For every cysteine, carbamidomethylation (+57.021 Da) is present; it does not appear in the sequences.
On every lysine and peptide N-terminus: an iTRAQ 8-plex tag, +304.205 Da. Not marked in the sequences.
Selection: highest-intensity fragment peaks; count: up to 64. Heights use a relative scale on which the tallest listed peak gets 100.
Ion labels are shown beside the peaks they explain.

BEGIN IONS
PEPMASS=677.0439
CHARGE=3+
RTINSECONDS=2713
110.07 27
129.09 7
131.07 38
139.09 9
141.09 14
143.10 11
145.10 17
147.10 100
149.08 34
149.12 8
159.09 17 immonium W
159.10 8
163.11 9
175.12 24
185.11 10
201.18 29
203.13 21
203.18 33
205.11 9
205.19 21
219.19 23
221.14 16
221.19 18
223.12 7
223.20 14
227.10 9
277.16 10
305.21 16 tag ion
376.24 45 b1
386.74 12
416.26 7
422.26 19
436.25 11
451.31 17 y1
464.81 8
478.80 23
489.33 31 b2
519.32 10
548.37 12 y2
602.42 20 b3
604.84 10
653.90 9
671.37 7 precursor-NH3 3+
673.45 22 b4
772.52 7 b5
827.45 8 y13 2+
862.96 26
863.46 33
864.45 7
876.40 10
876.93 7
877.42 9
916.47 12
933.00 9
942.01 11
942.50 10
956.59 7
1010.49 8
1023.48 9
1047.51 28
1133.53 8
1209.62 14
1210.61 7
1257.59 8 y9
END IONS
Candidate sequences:
- AILAVGGWNEGSPK and a sodium ion in place of a proton (+21.982 Da), position not fixed by the fragments | 90%
Observed mass: 2028.110 Da

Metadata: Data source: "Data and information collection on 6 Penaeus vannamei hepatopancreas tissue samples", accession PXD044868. Sample origin: Penaeus vannamei. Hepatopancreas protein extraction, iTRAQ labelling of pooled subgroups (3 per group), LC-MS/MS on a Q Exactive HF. Conditions of this sample: material: hepatopancreas; treatment: white spot syndrome virus infection; time: 12 h post infection. Protease used: trypsin. Acquisition was done on Q Exactive HF.